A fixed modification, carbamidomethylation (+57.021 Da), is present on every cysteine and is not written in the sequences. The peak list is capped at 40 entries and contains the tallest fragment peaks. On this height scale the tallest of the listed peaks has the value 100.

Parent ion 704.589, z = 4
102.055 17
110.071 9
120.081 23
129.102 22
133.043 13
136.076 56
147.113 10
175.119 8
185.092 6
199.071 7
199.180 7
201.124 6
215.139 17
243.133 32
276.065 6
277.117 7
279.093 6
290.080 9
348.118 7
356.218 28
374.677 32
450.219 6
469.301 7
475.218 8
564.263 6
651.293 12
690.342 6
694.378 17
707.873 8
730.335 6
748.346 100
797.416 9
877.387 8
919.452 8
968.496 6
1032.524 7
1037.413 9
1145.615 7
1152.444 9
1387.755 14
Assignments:
102.055,Imm-E
129.102,y1-H2O
133.043,Imm-C(cam)
136.076,Imm-Y
147.113,y1
185.092,internal PS
215.139,a2
243.133,b2
276.065,internal DC
290.080,internal CE
356.218,b3
374.677,y7²⁺
450.219,y4
469.301,b4
475.218,internal PYVD
564.263,y5
651.293,y6
694.378,b12²⁺
730.335,y7-H2O
748.346,y7
877.387,y8
1037.413,y9
1152.444,y10
1387.755,b12
Interpretation: LELIQTSKPYVDIYDCEPSNSSEK (confidence 99%)
Modifications: only the fixed ones
Cleavages seen: 12 of 23
Protein's organism: Mus musculus
Neutral mass: 2814.327 Da
Order not fixed by the main ion series: L1-E2, Q5-D12, I13-Y14, S21-E23

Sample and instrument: This sample is of Mus musculus origin. The sample: genotype: wild type; material: spleen; extract: integral membrane fraction (carbonate-extracted); time: adult. For digestion, trypsin was used.